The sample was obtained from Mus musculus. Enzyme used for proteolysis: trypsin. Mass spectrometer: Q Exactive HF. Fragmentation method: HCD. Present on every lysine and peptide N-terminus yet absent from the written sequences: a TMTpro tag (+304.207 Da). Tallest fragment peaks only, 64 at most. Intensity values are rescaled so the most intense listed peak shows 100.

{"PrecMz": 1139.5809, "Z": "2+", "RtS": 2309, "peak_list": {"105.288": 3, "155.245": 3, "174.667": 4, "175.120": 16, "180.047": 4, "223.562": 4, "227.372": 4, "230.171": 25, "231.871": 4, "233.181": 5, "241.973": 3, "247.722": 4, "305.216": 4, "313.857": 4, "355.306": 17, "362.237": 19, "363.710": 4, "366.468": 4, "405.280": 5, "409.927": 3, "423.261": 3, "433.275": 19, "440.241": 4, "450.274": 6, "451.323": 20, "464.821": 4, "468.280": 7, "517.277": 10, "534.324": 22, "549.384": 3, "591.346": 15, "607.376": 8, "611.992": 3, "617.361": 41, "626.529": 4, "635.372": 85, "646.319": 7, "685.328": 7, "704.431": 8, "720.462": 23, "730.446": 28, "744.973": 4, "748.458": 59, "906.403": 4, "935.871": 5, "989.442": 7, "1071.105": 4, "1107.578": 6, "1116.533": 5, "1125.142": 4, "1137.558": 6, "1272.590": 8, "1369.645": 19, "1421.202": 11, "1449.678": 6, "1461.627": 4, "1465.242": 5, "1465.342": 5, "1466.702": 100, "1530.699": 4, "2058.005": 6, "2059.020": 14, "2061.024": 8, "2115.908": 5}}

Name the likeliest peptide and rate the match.
GATTLPPPSVM[+15.9949]MEEVNER
Certainty: 0.95

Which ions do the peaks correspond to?
y1 175.120, y4 517.277, y5 646.319, y7 906.403, y13 1530.699, b1 362.237, b2 433.275, b3 534.324, b4 635.372, b5 748.458, y8-CH4SO 989.442, y11-CH4SO 1272.590, y12-CH4SO 1369.645, y13-CH4SO 1466.702, b4-H2O 617.361, b5-H2O 730.446, a2 405.280, a4 607.376, a5 720.462, precursor-CH4SO^2 1107.578, cleaved tag 305.216